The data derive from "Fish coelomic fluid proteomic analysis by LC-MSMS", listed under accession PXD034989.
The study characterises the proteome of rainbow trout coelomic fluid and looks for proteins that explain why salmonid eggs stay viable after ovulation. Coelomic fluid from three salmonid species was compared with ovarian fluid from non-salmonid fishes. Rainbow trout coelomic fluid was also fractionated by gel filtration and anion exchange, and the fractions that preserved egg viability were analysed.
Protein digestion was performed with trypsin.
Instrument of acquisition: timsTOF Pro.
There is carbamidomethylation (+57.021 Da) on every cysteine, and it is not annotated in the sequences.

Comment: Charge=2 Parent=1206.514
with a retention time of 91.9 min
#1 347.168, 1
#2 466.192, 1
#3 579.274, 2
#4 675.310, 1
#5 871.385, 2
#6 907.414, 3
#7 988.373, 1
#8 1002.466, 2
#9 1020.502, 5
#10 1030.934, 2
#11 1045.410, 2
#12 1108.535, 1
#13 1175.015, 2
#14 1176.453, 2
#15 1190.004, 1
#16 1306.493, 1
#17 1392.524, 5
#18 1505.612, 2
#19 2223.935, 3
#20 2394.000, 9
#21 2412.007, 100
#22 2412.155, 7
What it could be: {"TSYNLNDVLSEMGMTDM(+15.99)FGDR": "weak", "TSYNLNDVLSEMGM(+15.99)TDMFGDR": "weak"}
Measured neutral mass: 2411.013 Da
What each peak is, assuming the first:
- y3, 347.168
- b4, 466.192
- b5, 579.274
- b6-H2O, 675.310
- b8, 907.414
- y8, 988.373
- b9, 1020.502
- y18²⁺, 1030.934
- y9, 1045.410
- y10, 1176.453
- y12, 1392.524
- y13, 1505.612
- y19, 2223.935
- precursor, 2412.007